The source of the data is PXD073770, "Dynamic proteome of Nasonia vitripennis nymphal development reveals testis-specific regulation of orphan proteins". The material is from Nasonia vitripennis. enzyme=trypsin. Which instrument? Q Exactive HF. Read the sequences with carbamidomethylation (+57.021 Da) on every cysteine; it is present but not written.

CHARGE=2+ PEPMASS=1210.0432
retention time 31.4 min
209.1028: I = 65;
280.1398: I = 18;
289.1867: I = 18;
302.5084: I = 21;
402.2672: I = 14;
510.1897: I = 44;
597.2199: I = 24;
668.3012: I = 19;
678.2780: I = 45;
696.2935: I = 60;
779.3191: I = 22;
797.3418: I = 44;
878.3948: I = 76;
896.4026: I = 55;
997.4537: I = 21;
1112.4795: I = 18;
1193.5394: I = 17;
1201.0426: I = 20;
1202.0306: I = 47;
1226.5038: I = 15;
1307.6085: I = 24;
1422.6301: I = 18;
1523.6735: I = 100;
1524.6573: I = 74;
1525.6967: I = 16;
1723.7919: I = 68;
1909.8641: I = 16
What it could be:
1) AHADDSVTVTDNGNSSETSEIAAK, probability 0.90
Formula: C96H155N29O44
Error: -2.7 ppm
Backbone bonds with an ion: 11 of 23
Neutral mass: 2418.072 Da
Marked peaks:
209.1028: I = 65 = b2+;
280.1398: I = 18 = b3+;
289.1867: I = 18 = y3+;
302.5084: I = 21 = ?;
402.2672: I = 14 = y4+;
510.1897: I = 44 = b5+;
597.2199: I = 24 = b6+;
668.3012: I = 19 = a7+;
678.2780: I = 45 = b7-H2O+;
696.2935: I = 60 = b7+;
779.3191: I = 22 = b8-H2O+;
797.3418: I = 44 = b8+;
878.3948: I = 76 = b9-H2O+;
896.4026: I = 55 = b9+;
997.4537: I = 21 = b10+;
1112.4795: I = 18 = b11+;
1193.5394: I = 17 = ?;
1201.0426: I = 20 = prec-H2O++;
1202.0306: I = 47 = ?;
1226.5038: I = 15 = ?;
1307.6085: I = 24 = y13+;
1422.6301: I = 18 = y14+;
1523.6735: I = 100 = y15+;
1524.6573: I = 74 = ?;
1525.6967: I = 16 = ?;
1723.7919: I = 68 = y17+;
1909.8641: I = 16 = y19+